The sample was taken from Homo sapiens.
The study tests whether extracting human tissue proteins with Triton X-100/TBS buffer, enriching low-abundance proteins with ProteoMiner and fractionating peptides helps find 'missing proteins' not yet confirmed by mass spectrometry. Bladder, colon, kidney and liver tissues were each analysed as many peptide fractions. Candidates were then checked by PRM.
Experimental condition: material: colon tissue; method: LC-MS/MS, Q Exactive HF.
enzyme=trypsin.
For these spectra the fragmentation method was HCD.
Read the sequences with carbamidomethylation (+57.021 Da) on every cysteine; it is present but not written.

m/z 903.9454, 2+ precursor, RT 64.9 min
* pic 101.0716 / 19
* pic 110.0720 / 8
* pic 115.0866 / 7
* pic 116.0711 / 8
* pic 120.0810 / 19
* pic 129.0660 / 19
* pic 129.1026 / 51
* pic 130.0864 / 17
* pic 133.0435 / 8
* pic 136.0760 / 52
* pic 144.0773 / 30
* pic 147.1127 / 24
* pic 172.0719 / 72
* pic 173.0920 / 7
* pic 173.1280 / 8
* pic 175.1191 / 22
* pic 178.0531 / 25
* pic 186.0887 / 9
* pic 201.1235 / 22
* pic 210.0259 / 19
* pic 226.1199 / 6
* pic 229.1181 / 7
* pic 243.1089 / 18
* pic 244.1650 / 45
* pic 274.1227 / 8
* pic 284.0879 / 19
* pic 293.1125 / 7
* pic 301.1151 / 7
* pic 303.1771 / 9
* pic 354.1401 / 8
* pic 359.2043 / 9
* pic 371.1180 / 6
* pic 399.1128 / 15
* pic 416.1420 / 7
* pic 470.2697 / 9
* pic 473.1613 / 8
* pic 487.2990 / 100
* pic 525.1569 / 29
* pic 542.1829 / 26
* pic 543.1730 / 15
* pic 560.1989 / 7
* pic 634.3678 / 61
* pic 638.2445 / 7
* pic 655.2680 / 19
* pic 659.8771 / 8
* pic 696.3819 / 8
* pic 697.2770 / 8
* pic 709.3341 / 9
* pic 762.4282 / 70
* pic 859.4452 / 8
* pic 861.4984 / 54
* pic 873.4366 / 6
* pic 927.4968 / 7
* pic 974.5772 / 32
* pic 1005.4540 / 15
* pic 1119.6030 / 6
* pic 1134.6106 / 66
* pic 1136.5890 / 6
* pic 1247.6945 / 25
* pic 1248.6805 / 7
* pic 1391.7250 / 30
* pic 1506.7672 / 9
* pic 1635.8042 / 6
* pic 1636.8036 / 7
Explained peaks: imm Q at 101.0716, imm F at 120.0810, y1-H2O at 129.1026, y1-NH3 at 130.0864, imm C(cam) at 133.0435, a1 at 144.0773, y1 at 147.1127, b1 at 172.0719, internal-SL-CO at 173.1280, internal-SL at 201.1235, internal-LC at 274.1227, b2-NH3 at 284.0879, b2 at 301.1151, b3-NH3 at 399.1128, b3 at 416.1420, y4-NH3 at 470.2697, b4 at 473.1613, y4 at 487.2990, b5-H2O at 542.1829, b5-NH3 at 543.1730, b5 at 560.1989, y5 at 634.3678, b6-H2O at 655.2680, y12++ at 696.3819, y6 at 762.4282, y7 at 861.4984, y8 at 974.5772, y9 at 1134.6106, y10 at 1247.6945, y13 at 1506.7672, y14 at 1635.8042, y14 13C at 1636.8036
Assignment: (+43.01)-QEDGSLCLVQFPSRK
Reliability: 0.99
Mods: carbamylation on the N-terminus | Elemental formula: C76H123N23O26S | Calculated mass: 1805.8730 Da | Precursor mass error: +1.8 ppm | Explained intensity: 66% | Backbone bonds with an ion: 12 of 14 | From protein: Signal recognition particle 19 kDa protein (SRP19, P09132) | Location: 88-102 | Species: Homo sapiens | Observed mass: 1805.876 Da | Stretches of unproven order: P12-R14